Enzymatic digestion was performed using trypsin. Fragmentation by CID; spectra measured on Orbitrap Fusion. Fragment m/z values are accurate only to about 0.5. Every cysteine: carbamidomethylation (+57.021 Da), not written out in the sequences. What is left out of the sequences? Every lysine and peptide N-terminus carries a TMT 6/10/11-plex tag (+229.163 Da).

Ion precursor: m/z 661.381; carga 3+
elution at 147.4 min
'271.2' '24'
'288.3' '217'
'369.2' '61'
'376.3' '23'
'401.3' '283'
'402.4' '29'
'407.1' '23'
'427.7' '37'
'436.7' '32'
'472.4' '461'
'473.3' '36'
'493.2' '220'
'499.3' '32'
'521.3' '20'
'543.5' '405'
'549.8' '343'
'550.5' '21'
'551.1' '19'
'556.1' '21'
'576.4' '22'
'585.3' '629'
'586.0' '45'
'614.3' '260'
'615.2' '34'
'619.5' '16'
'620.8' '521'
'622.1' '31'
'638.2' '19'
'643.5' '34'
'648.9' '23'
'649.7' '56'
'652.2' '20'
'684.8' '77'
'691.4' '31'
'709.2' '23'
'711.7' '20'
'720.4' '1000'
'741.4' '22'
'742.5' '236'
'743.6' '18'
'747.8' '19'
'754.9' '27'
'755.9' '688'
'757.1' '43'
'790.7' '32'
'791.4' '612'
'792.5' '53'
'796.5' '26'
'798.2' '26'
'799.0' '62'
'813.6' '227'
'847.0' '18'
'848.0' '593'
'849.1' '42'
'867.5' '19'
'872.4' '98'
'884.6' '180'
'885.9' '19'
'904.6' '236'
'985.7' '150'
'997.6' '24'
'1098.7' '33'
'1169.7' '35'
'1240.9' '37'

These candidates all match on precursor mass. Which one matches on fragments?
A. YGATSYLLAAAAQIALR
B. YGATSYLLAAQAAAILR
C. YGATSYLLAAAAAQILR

Option B, YGATSYLLAAQAAAILR.

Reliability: 99%
Assignments: 288.3 y2+; 401.3 y3+; 472.4 y4+; 543.5 y5+; 614.3 y6+; 742.5 y7+; 813.6 y8+; 884.6 y9+; 997.6 y10+; 499.3 y10++; 556.1 y11++; 521.3 b3+; 872.4 b6+; 985.7 b7+; 1098.7 b8+; 549.8 b8++; 1169.7 b9+; 585.3 b9++; 1240.9 b10+; 620.8 b10++; 684.8 b11++; 720.4 b12++; 755.9 b13++; 791.4 b14++; 848.0 b15++; 904.6 b16++; 271.2 y2-NH3+; 796.5 y8-NH3+; 691.4 b5-H2O+; 576.4 b9-H2O++; 493.2 a3+ or b7++; 402.4 y3+ 13C; 473.3 y4+ 13C; 615.2 y6+ 13C; 743.6 y7+ 13C